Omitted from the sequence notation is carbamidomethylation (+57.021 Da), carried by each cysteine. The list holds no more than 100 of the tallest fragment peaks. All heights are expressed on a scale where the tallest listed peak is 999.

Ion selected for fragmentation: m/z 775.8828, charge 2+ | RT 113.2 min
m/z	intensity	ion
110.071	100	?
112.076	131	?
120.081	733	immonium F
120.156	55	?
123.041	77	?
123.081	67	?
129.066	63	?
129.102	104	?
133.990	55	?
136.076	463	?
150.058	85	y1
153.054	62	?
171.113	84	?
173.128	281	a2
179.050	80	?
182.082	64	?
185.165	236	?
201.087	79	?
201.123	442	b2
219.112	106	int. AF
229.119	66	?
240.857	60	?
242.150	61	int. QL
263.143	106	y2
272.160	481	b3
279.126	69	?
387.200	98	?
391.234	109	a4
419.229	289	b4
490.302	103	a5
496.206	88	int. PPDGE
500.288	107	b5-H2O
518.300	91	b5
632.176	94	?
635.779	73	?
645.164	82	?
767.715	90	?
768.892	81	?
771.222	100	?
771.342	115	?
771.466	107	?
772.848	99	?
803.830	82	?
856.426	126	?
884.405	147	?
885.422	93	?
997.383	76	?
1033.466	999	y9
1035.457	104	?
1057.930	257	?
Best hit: SIAFVPPDGEFQLM, moderate
Precursor neutral mass: 1549.751 Da

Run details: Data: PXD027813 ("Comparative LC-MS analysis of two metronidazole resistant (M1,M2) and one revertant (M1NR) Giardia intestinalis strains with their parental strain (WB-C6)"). Origin (species): Giardia lamblia ATCC 50803. Trophozoites grown to 80% confluence in TYI-S-33, PBS-washed pellets lysed in octyl glucopyranoside/6 M urea, reduced, alkylated, on-filter trypsin digest; label-free 150 min C18 reversed-phase gradient on Q Exactive Plus Orbitrap. Digestion of the proteins employed trypsin. Setup: Q Exactive Plus, HCD.